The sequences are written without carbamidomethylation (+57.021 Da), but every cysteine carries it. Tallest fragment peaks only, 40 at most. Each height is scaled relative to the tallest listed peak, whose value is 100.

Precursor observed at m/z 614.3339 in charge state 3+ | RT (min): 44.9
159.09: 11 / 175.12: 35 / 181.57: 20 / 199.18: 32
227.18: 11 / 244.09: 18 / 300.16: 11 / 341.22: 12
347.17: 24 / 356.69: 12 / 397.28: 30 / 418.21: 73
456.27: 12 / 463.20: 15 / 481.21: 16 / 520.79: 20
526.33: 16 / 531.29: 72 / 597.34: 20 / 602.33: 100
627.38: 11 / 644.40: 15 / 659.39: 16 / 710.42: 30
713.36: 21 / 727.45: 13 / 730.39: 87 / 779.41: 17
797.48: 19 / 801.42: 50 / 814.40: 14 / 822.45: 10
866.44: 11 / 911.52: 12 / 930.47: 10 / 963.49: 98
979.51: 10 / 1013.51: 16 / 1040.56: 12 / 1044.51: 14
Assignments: 175.12 is y_1 +R; 347.17 is y_3 +GD; 418.21 is y_4 +A; 531.29 is y_5 +I; 602.33 is y_6 +A; 730.39 is y_7 +Q; 801.42 is y_8 +A; 930.47 is y_9 +E; 1044.51 is y_10 +N; 227.18 is b_2 +II; 397.28 is b_3 +K(ac); 526.33 is b_4 +E; 627.38 is b_5 +T; 797.48 is b_6 +K(ac); 911.52 is b_7 +N; 456.27 is b_7++; 1040.56 is b_8 +E; 520.79 is b_8++; 713.36 is y_7-NH3; 356.69 is y_7-H2O++; 199.18 is a_2; 244.09 is int NE; 300.16 is int K(ac)E
Peptide call: IIK(ac)ETK(ac)NEAQAIAGDR (0.75) or anything else (0.25)
Precursor neutral mass: 1839.980 Da

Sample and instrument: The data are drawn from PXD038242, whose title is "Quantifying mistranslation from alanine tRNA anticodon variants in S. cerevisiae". Sample: Saccharomyces cerevisiae. Sample details: material: cells; medium: medium lacking leucine and uracil. Digestion was done with trypsin. Setup: Orbitrap Eclipse, HCD.